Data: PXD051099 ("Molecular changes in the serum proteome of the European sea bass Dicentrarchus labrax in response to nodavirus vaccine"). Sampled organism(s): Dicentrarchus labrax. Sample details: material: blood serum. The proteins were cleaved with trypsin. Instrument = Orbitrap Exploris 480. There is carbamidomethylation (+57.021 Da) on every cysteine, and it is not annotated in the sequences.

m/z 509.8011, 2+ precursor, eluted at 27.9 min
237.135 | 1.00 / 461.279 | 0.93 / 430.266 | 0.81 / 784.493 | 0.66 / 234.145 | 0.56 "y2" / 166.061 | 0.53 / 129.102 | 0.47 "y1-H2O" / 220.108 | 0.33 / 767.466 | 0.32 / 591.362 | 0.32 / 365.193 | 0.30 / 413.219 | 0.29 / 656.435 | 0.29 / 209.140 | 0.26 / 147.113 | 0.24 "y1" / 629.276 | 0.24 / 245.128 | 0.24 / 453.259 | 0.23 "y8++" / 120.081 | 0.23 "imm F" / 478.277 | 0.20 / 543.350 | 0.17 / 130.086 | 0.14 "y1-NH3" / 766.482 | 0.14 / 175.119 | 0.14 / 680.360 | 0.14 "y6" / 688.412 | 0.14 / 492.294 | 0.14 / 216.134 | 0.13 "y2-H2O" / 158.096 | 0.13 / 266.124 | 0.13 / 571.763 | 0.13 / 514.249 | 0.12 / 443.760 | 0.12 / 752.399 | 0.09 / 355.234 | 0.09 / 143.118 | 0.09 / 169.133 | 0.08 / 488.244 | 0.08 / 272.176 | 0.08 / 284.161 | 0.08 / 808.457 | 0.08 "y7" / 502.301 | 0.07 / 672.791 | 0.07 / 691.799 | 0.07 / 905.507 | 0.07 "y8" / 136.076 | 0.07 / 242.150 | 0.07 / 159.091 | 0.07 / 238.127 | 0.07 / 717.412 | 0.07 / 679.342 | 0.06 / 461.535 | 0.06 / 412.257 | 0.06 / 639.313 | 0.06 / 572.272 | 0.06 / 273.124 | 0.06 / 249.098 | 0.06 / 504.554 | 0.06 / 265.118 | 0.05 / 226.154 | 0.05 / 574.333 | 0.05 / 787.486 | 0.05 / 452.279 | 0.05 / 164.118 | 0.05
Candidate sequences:
1. IPKN(+0.98)AFISK, 80%
Precursor neutral mass: 1017.588 Da